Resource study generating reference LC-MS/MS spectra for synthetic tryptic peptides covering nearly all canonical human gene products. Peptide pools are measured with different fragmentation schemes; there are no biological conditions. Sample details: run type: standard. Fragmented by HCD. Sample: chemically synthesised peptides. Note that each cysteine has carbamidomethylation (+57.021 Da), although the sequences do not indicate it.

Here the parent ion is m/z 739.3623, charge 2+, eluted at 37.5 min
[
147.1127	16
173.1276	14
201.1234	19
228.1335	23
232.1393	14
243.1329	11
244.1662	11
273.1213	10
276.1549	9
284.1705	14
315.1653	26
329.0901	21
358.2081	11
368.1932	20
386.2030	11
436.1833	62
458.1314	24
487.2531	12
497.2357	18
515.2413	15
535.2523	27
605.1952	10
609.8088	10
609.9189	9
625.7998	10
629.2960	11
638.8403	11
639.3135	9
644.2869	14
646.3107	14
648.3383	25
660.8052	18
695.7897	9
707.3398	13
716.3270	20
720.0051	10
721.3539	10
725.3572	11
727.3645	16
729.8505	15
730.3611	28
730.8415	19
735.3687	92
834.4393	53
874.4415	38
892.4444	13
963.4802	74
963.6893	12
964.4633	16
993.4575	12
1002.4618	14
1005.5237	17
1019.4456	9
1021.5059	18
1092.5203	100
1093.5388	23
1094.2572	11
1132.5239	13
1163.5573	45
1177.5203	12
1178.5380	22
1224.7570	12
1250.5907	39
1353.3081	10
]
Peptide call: GGLSAEEVSLVCEK (prob. 99%)
Calculated mass: 1476.7130 Da
Precursor error: -2.0 ppm
Measured neutral mass: 1476.710 Da
Order taken from the database: G1-L3
Peak labels:
147.1127  y1
276.1549  y2
436.1833  y3
535.2523  y4
648.3383  y5
735.3687  y6
834.4393  y7
963.4802  y8
1092.5203  y9
1163.5573  y10
1250.5907  y11
625.7998  y11²⁺
228.1335  b3
315.1653  b4
386.2030  b5
515.2413  b6
644.2869  b7
368.1932  b5-H2O
497.2357  b6-H2O
358.2081  a5
487.2531  a6
730.3611  precursor-H2O²⁺
730.8415  precursor-NH3²⁺
173.1276  internal LS-CO
201.1234  internal LS